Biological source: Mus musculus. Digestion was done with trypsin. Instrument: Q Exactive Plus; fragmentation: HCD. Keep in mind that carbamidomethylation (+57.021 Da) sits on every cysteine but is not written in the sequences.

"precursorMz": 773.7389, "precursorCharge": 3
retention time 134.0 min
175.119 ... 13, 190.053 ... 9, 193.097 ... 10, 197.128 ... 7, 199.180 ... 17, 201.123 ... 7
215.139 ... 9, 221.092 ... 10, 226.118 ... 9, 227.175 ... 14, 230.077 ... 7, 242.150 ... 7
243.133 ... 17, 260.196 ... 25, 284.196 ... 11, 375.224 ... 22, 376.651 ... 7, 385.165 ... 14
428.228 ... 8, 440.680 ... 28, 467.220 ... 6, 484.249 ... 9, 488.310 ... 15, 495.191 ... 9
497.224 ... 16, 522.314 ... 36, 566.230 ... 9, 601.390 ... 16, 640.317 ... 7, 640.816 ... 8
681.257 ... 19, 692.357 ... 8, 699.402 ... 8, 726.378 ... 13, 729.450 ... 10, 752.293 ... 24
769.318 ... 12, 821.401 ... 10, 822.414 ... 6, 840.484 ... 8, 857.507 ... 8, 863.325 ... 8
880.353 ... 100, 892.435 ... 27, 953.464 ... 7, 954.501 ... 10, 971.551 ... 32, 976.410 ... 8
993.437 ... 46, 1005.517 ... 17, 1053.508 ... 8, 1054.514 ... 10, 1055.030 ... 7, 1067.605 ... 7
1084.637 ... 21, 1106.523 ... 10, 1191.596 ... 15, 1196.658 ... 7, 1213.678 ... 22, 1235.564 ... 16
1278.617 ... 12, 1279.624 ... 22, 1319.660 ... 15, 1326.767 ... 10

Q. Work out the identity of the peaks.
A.
215.139 → internal-LE-CO
242.150 → internal-QI
243.133 → internal-LE
260.196 → y2
375.224 → y3
376.651 → b8^2
440.680 → b9^2
484.249 → internal-LNQQ
488.310 → y4
495.191 → b5
497.224 → b10^2
566.230 → b6
601.390 → y5
681.257 → b7
729.450 → y6
752.293 → b8
840.484 → y7-NH3
857.507 → y7
863.325 → b9-NH3
880.353 → b9
971.551 → y8
976.410 → b10-NH3
993.437 → b10
1067.605 → y9-NH3
1084.637 → y9
1106.523 → b11
1196.658 → y10-NH3
1213.678 → y10
1235.564 → b12
1326.767 → y11

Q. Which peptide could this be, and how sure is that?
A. NGGHEADAQILELNQQLLDLK
Assignment confidence: 0.99
Not ruled out: none in contention
Probable second peptide in the scan: ILGAWLAEETSSLR [z=2] - y1 175.119, b2 227.175, b3 284.196, y6 692.357, y7 821.401, y8 892.435, y9 1005.517, y10 1191.596, y12 1319.660